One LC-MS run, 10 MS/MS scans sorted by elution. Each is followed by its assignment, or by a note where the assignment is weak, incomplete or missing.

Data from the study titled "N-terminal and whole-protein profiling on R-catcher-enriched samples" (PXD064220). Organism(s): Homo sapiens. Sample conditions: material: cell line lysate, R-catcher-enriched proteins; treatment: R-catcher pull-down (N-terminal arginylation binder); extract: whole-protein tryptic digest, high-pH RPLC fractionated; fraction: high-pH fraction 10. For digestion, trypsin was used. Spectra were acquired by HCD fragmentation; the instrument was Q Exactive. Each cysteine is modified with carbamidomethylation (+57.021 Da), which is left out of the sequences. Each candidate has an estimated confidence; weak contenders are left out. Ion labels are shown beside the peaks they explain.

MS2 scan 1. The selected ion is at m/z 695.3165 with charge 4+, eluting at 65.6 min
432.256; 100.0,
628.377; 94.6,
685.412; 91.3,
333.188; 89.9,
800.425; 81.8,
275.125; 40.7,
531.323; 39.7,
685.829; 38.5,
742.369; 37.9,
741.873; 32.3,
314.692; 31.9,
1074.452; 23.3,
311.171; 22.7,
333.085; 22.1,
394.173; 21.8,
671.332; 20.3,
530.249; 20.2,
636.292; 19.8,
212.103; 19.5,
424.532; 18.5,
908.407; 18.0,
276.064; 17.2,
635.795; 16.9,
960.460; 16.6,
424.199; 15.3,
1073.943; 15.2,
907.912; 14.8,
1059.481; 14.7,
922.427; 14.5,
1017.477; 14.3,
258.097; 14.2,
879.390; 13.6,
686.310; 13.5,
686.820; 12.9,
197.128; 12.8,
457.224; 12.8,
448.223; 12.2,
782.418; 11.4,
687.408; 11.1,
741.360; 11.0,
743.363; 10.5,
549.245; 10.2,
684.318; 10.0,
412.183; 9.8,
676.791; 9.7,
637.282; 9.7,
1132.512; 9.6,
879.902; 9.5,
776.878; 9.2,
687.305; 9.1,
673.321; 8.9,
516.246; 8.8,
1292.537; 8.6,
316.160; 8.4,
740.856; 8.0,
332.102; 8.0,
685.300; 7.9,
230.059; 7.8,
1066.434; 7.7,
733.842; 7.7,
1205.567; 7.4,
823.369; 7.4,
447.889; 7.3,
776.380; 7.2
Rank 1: no confident match

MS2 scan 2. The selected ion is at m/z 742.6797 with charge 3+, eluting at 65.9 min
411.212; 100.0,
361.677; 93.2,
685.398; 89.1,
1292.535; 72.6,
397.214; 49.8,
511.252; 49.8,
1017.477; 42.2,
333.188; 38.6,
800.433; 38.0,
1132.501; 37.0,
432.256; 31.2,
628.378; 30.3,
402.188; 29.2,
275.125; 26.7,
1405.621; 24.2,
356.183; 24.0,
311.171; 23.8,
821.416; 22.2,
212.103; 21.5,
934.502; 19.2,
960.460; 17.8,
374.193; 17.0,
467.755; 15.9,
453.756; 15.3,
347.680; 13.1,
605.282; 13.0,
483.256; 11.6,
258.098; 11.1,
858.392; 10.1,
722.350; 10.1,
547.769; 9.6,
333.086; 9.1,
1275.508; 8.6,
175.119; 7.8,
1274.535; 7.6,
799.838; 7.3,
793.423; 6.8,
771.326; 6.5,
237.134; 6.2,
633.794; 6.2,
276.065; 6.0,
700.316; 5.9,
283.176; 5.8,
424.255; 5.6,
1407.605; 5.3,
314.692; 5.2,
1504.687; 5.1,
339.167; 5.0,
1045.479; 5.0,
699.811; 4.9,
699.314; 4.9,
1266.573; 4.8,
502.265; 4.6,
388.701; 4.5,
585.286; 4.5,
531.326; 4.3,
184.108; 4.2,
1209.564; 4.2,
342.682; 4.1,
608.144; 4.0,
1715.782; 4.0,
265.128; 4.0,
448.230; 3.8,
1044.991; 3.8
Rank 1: not identified

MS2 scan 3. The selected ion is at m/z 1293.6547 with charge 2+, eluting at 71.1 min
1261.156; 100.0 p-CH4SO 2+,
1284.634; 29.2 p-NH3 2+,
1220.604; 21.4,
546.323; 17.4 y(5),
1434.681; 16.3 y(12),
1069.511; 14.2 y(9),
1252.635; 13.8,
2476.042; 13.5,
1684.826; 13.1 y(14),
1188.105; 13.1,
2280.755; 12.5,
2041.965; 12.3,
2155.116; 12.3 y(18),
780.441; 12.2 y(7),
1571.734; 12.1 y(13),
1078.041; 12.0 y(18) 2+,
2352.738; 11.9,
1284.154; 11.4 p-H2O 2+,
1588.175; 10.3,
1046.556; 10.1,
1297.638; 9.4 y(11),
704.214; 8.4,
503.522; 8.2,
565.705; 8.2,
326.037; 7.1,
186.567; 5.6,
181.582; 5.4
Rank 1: TSNKPLM[Oxidation]IIHHLDECPHSQALK isolated at M+1
Probability: 0.85
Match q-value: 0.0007
Protein match: Anterior gradient protein 2 homolog (AGR2, O95994)
Protein positions: 67-88

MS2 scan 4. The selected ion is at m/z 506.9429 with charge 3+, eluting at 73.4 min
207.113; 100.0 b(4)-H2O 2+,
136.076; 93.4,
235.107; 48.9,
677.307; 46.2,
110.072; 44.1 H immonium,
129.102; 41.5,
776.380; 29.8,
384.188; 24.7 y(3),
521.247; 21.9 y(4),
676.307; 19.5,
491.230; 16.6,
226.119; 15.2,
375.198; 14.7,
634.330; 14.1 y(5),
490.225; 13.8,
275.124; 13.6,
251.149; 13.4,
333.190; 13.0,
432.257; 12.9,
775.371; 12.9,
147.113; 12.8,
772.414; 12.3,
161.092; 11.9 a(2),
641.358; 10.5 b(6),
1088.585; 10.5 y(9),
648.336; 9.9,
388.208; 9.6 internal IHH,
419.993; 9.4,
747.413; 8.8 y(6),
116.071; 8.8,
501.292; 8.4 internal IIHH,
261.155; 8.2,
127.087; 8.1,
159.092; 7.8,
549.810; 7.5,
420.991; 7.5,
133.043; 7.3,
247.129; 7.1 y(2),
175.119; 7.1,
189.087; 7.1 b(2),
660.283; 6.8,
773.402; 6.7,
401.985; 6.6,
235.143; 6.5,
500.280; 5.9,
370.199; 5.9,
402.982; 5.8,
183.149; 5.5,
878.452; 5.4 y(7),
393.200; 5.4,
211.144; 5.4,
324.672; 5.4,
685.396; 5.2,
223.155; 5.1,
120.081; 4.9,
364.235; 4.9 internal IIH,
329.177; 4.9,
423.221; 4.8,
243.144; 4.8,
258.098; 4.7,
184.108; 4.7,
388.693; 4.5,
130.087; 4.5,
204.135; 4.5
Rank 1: TSNKPLMIIHHLD
Probability: 0.99
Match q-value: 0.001
Protein match: Anterior gradient protein 2 homolog (AGR2, O95994)
Protein positions: 67-79

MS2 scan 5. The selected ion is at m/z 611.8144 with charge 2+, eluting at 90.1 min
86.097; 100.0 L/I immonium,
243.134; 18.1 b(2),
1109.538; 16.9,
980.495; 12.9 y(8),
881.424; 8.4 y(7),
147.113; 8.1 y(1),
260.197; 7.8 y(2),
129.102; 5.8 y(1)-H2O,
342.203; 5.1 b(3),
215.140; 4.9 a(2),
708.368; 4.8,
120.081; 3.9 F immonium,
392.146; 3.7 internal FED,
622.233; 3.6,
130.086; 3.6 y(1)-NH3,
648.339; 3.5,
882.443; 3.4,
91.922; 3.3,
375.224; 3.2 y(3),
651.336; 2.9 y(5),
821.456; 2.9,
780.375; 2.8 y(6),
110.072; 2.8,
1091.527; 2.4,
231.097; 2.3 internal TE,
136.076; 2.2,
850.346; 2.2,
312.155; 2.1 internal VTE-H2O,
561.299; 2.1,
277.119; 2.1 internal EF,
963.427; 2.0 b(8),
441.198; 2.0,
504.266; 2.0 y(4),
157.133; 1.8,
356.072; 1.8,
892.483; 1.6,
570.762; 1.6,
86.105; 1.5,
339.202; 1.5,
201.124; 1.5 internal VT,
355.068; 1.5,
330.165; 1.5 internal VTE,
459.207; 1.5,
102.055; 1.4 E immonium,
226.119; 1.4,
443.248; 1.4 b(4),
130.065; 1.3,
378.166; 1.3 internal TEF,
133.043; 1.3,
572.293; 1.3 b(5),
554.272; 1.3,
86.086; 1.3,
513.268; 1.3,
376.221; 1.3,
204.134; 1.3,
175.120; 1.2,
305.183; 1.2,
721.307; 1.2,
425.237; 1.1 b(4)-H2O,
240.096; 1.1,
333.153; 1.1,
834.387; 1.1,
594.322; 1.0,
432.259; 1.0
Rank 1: VE[Methyl]VTEFEDIK
Probability: 0.25

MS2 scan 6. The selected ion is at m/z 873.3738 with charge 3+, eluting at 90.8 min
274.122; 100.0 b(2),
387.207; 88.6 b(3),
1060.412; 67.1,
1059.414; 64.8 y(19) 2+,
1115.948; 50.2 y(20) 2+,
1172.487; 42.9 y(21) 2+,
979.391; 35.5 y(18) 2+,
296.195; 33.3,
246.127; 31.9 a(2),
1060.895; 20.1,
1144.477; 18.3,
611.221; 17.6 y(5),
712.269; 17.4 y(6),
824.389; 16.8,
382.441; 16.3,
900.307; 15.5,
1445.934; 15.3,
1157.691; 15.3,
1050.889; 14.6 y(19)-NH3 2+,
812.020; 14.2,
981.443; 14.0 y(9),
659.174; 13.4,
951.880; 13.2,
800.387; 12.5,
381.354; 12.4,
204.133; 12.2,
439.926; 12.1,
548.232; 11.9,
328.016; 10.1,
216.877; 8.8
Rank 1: ICLICGDEASGCHYGVLTCGSCK isolated at M+1
Probability: 0.90
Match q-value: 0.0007
Protein match: Progesterone receptor (PGR, P06401)
Protein positions: 566-588

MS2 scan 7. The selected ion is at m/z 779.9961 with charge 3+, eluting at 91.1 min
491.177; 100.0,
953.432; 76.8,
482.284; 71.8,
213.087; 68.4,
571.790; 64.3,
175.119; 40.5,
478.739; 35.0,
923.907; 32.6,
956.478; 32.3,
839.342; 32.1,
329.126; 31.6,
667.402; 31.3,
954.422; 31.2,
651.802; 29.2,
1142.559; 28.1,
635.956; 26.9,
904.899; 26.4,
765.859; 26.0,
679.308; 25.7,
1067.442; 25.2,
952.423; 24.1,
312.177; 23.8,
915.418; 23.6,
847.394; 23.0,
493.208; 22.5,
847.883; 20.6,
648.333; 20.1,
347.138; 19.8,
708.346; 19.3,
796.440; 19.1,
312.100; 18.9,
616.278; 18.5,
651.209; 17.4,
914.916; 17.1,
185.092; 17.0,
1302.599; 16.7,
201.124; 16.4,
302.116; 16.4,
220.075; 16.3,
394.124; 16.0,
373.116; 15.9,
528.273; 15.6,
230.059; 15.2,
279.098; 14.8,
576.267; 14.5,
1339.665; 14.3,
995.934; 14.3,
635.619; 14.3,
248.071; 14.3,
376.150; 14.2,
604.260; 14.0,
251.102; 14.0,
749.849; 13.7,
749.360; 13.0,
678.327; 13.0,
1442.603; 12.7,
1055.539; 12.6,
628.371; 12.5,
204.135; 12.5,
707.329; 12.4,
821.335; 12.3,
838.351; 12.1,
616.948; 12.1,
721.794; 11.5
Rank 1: unknown

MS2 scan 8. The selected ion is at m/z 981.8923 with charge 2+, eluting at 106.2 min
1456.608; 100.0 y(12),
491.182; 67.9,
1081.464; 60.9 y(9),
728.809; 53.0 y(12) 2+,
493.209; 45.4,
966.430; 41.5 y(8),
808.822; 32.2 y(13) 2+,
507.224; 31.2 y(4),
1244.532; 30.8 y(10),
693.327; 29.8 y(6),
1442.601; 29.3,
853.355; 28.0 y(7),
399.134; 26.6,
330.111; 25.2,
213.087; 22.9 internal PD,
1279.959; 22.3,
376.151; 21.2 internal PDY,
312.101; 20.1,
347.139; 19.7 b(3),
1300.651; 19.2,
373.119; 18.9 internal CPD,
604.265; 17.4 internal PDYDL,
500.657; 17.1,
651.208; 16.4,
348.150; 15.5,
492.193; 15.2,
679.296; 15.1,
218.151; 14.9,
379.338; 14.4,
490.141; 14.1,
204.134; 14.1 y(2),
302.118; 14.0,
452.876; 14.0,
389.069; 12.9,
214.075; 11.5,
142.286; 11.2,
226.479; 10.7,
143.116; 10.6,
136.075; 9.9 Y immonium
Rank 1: CSVCPDYDLCSVCE[Methyl]GK
Probability: 0.75
Competing matches: CSVCPDYDLCSVCEGK[Methyl] (confidence 0.05)

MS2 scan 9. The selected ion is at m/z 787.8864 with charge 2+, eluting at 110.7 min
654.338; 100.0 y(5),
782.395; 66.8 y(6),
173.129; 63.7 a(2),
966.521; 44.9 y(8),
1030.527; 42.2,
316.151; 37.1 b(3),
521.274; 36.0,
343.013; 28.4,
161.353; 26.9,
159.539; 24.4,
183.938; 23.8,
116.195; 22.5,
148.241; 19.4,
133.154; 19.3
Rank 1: SLDYEALQGFQFR isolated at M+1
Probability: 0.90
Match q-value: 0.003

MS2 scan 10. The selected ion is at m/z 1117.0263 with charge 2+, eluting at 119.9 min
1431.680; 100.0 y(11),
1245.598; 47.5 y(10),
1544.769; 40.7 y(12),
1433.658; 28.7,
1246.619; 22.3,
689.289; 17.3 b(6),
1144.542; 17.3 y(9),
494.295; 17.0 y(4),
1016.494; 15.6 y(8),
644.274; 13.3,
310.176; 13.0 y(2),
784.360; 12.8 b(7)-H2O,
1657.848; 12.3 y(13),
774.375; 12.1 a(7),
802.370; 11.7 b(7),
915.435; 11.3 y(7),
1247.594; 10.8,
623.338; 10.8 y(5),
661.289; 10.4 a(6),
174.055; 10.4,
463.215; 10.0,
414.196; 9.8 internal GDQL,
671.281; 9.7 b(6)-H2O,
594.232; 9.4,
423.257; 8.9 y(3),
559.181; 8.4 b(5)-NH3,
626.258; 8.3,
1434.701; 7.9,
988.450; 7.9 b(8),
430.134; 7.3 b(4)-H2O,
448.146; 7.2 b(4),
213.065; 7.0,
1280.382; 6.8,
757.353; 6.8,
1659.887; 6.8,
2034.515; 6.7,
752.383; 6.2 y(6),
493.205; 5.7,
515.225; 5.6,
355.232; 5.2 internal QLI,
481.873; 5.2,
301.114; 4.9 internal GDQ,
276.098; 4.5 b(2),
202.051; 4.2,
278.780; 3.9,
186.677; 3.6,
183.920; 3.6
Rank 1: GW[Dioxidation]GDQLIWTQTYEEALYK
Probability: 0.90
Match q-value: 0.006
Protein match: Anterior gradient protein 2 homolog (AGR2, O95994)
Protein positions: 47-64